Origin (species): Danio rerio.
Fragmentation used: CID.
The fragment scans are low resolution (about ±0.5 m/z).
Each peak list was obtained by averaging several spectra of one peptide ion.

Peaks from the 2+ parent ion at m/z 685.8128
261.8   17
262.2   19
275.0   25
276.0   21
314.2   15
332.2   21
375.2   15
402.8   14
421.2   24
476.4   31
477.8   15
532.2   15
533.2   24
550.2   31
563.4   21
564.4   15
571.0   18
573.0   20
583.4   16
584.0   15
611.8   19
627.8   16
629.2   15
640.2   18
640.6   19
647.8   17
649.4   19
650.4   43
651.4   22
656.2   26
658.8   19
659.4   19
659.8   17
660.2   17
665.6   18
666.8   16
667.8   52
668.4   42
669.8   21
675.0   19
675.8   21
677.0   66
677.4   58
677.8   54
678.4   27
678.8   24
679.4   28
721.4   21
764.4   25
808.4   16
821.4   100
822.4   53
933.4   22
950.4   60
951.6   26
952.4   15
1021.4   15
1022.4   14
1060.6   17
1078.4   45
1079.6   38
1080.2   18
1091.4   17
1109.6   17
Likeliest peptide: [Acetyl]-YSGAEGNSSTLSR
Estimated probability: 99%
Mods: acetylation on the N-terminus
Formula: C55H87N17O24
Calculated monoisotopic mass: 1369.6110 Da
Intensity explained: 47%
Backbone bonds with an ion: 11 of 12
Order not fixed by the main ion series: S12-R13
Fragment ions:
* 262.2 = y2 +SR
* 375.2 = y3 +L
* 476.4 = y4 +T
* 563.4 = y5 +S
* 650.4 = y6 +S
* 764.4 = y7 +N
* 821.4 = y8 +G
* 950.4 = y9 +E
* 1021.4 = y10 +A
* 1078.4 = y11 +G
* 583.4 = y12^2+ +S
* 421.2 = b4
* 550.2 = b5 +E
* 721.4 = b7 +GN
* 808.4 = b8 +S
* 1109.6 = b11 +STL
* 933.4 = y9-NH3
* 332.2 = b3-H2O
* 532.2 = b5-H2O
* 1091.4 = b11-H2O
* 677.0 = precursor-H2O^2+
* 651.4 = y6 isotope
* 822.4 = y8 isotope
* 951.6 = y9 isotope
* 1079.6 = y11 isotope